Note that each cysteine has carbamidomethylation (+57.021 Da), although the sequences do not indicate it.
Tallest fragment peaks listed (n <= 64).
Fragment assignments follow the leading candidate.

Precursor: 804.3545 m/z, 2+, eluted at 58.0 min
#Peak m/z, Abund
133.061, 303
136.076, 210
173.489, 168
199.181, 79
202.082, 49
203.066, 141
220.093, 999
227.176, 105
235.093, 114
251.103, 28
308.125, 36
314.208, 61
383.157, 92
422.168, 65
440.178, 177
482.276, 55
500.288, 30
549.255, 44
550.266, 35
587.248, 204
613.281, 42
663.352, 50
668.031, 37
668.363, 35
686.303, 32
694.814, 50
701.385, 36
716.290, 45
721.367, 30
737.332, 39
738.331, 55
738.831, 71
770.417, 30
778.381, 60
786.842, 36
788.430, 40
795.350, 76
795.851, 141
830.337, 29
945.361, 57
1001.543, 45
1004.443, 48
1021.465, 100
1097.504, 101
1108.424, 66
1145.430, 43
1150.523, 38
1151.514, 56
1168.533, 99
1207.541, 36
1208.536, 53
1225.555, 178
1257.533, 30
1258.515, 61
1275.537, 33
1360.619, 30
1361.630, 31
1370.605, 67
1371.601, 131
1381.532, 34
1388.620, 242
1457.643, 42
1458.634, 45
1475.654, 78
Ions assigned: 133.061 y1; 220.093 y2; 383.157 y3; 440.178 y4; 587.248 y5; 716.290 y6; 830.337 y7; 945.361 y8; 1108.424 y9; 1381.532 y11; 227.176 b2; 314.208 b3; 500.288 b4; 663.352 b5; 778.381 b6; 1021.465 b8; 1168.533 b9; 1225.555 b10; 1388.620 b11; 1475.654 b12; 202.082 y2-H2O; 203.066 y2-NH3; 422.168 y4-H2O; 482.276 b4-H2O; 1004.443 b8-NH3; 1150.523 b9-H2O; 1151.514 b9-NH3; 1207.541 b10-H2O; 1208.536 b10-NH3; 1370.605 b11-H2O; 1371.601 b11-NH3; 1457.643 b12-H2O; 1458.634 b12-NH3; 199.181 a2; 1360.619 a11; 795.350 precursor-H2O^2; 795.851 precursor-NH3^2; 251.103 internal YS; 308.125 internal GYS; 550.266 internal ISWY; 136.076 imm. Y; 1361.630 a11+i
First choice: LISWYDNEFGYSN - 99%
Modifications: none
Mass error: +0.3 ppm
Share of listed intensity explained: 79%
Cleavages seen: 11 of 12
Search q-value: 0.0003
Observed mass: 1606.694 Da
Peptide ends: one end was not made by the enzyme
Order not fixed by the main ion series: none

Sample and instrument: Taxonomy: Homo sapiens. Sample details: strain: SH-SY5Y; material: conditioned culture medium (secretome); genotype: wild type; medium: serum-free RPMI. Digestion enzyme: trypsin. Spectra from Orbitrap Fusion, fragmentation method HCD.